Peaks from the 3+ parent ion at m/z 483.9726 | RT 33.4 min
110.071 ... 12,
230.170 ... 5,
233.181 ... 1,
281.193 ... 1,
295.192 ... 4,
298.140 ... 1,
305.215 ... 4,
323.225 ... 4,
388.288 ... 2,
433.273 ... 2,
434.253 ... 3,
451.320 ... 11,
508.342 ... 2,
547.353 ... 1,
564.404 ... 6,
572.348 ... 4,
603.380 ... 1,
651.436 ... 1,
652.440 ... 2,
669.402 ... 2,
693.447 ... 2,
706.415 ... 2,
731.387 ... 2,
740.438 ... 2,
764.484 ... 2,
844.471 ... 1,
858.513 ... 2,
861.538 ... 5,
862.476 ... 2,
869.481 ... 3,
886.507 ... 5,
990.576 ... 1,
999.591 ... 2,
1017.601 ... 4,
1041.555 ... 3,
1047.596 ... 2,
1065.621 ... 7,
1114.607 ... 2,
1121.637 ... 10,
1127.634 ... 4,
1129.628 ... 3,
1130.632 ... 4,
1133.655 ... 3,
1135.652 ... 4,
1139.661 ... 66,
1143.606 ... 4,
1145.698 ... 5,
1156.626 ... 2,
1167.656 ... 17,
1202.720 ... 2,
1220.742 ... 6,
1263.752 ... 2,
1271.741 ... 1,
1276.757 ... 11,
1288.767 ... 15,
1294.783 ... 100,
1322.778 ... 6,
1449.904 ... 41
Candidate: (tmtpro)-QRPAEIK(tmtpro), very likely
Formula: C52[13C]14H114N14[15N]4O17 | Theoretical neutral mass: 1448.8960 Da | Matched intensity: 23% | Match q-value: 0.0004 | Species: Homo sapiens | Observed mass: 1448.896 Da
Identified fragments: 1449.904 -> precursor; 451.320 -> y1; 564.404 -> y2; 861.538 -> y5; 886.507 -> b5; 305.215 -> intact tag; 572.348 -> b2-NH3; 295.192 -> b2 2+; 869.481 -> b5-NH3; 693.447 -> y3; 669.402 -> b3-NH3; 740.438 -> b4-NH3; 433.273 -> b1; 999.591 -> b6; 858.513 -> a5; 764.484 -> y4

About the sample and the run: organism=Rattus norvegicus. Recorded for this sample: material: hippocampus; time: young adult (8 weeks old at start); tmt mix: ethanol gavage and water gavage rats; fraction: 4. Proteolysis: trypsin. Measurements were performed with Q Exactive HF as the instrument.